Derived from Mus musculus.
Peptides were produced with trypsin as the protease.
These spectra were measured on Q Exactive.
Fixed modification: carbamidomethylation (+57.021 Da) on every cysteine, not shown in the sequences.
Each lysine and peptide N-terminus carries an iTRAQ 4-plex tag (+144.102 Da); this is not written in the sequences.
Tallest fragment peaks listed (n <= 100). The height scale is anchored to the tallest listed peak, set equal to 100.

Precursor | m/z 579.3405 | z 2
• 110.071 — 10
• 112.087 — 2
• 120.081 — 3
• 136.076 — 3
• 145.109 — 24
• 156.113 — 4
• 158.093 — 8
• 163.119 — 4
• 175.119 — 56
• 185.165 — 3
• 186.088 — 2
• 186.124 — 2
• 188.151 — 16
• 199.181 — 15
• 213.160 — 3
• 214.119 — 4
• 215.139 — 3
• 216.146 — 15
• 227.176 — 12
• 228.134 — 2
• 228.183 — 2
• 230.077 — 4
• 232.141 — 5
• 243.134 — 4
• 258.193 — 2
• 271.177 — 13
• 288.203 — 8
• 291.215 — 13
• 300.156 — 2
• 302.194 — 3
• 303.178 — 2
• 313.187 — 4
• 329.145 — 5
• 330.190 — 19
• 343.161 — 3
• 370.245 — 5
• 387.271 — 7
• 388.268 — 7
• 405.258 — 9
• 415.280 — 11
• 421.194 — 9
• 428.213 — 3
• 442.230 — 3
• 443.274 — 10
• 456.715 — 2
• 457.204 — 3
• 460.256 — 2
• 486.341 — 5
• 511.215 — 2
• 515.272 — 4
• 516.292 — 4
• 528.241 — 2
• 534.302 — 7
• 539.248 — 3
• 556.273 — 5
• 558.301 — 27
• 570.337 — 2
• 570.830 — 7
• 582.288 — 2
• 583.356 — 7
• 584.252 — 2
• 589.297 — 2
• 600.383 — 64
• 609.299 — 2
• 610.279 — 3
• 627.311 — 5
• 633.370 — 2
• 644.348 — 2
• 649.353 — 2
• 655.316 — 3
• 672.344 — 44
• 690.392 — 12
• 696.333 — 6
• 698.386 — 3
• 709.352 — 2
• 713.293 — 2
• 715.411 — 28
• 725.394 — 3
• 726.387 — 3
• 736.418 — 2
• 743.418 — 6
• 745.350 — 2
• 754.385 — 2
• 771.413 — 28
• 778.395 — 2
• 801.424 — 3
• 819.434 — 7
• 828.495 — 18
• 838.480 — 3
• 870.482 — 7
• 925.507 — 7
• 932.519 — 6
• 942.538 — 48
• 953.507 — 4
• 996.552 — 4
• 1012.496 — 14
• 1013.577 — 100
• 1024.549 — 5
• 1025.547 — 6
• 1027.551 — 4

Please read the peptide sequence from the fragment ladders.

The precursor ion (m/z 579.3405, charge 2+) has a neutral mass of 1156.666 Da.

The y series is read from the C-terminus and starts from water plus a proton (19.018):
y1 175.119: +156.101 = R
y2 288.203: +113.084 = L/I
y3 387.271: +99.068 = V
y4 486.341: +99.070 = V
y5 600.383: +114.042 = N
y6 715.411: +115.028 = D
y7 828.495: +113.084 = L/I
y8 942.538: +114.043 = N
Remaining mass between the last y ion and MH+: 215.14 = A with the terminal +144.10

b ions: N-terminus first, starting mass one proton (1.007):
b1 216.146: +215.139 = A with the terminal +144.10
b2 330.190: +114.044 = N
b3 443.274: +113.084 = L/I
b4 558.301: +115.027 = D
b5 672.344: +114.043 = N
b6 771.413: +99.069 = V
b7 870.482: +99.069 = V
Delta mass, final b ion to full peptide (MH+ minus water): 269.18 = a mass that would fit L/I + R

ANLDNVVLR is the matched peptide, and its calculated mass is 1156.669 Da. The steps do not tell L from I, so the letters chosen there are not shown by the ladders.

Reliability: almost certain
Assignments:
175.119  y1
288.203  y2
387.271  y3
486.341  y4
600.383  y5
715.411  y6
828.495  y7
942.538  y8
216.146  b1
330.190  b2
443.274  b3
558.301  b4
672.344  b5
771.413  b6
870.482  b7
158.093  y1-NH3
271.177  y2-NH3
370.245  y3-NH3
583.356  y5-NH3
698.386  y6-NH3
925.507  y8-NH3
655.316  b5-NH3
754.385  b6-NH3
188.151  a1
302.194  a2
415.280  a3
644.348  a5
743.418  a6
570.337  precursor-H2O(2+)
570.830  precursor-NH3(2+)
185.165  internal-VL-CO
186.124  internal-NV-CO
213.160  internal-VL
214.119  internal-NV
228.134  internal-NL
230.077  internal-DN
313.187  internal-NVV
329.145  internal-DNV
343.161  internal-NLD
428.213  internal-DNVV
442.230  internal-LDNV
457.204  internal-NLDN
112.087  immonium R-NH3
145.109  tag ion